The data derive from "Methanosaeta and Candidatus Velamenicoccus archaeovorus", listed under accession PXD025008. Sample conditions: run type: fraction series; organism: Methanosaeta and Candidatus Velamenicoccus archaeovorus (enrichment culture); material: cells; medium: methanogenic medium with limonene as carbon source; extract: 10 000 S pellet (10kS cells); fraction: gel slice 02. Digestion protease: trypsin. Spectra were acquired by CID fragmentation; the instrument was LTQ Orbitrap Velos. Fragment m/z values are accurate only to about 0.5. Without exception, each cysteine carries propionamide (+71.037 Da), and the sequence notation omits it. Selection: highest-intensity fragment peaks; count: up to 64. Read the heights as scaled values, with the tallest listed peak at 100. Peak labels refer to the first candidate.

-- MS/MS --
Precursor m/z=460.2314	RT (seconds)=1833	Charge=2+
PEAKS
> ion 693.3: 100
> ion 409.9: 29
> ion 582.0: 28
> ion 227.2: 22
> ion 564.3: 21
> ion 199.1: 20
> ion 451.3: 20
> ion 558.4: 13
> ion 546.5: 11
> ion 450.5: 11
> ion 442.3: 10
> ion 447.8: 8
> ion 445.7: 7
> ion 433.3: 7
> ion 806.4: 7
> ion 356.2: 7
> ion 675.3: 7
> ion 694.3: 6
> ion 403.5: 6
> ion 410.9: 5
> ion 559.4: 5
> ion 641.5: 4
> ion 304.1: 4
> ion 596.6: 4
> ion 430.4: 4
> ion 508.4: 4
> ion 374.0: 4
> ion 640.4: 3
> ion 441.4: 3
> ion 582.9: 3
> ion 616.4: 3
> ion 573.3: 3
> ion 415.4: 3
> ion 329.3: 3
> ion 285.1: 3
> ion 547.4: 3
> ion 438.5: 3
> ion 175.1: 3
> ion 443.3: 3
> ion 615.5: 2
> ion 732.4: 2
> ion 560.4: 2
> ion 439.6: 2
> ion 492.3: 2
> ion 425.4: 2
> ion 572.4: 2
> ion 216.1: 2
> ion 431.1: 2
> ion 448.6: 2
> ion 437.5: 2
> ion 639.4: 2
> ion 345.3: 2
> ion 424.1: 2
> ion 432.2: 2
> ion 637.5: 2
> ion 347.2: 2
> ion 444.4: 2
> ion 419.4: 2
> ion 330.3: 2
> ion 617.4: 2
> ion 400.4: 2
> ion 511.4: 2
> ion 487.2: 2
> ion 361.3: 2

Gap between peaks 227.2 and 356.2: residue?
The match is glutamate (E): gap 129.0, residue mass 129.0.

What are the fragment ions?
{"y1": 175.1, "y2": 304.1, "y3": 433.3, "y4": 564.3, "y5": 693.3, "y6": 806.4, "b2": 227.2, "b3": 356.2, "b5": 616.4, "y5-H2O": 675.3, "a2": 199.1, "prec-H2O(2+)": 451.3, "b5 13C": 617.4, "y5 13C": 694.3}

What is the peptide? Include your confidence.
LLEMEER
Match probability: 0.99

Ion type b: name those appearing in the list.
b2, b3 and b5.